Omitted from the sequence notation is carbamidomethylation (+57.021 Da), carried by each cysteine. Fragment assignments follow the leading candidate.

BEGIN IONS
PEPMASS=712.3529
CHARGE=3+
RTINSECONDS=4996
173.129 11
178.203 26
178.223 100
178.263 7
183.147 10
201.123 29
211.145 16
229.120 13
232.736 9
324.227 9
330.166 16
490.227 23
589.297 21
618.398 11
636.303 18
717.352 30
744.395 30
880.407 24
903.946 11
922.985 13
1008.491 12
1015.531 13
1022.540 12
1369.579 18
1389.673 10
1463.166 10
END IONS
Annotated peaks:
201.12  a2+
229.12  b2+
324.23  internal PLI
330.17  b3+
490.23  y4+
589.30  y5+
717.35  y6+
880.41  y7+
1008.49  y8+
1369.58  y11+
Best candidate: DLTPLILSNCQYQVEEGR
Estimated confidence: probable
Mods: only the fixed ones | Molecular formula: C91H147N25O32S | Bonds covered: 8 of 17 | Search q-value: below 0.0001 | From protein: E3 ubiquitin-protein ligase RNF213 (RNF213, Q63HN8) | Residues: 4928-4945 | Precursor neutral mass: 2134.037 Da | Residues whose order the peaks leave open: D1-L2, P4-L7, S8-C10, E15-R18

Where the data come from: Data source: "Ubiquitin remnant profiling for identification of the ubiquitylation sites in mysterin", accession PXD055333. Species: Homo sapiens. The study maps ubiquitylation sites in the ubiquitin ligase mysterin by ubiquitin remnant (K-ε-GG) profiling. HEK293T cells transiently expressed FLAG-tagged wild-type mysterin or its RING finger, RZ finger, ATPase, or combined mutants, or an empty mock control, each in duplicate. Conditions of this sample: strain: HEK293T; material: cells; genotype: mysterin RZ finger mutant (H4509A) overexpression; extract: K-ε-GG ubiquitin remnant peptide enrichment. The digest was prepared with trypsin. The spectra come from Orbitrap Fusion Lumos, and fragmentation was by HCD.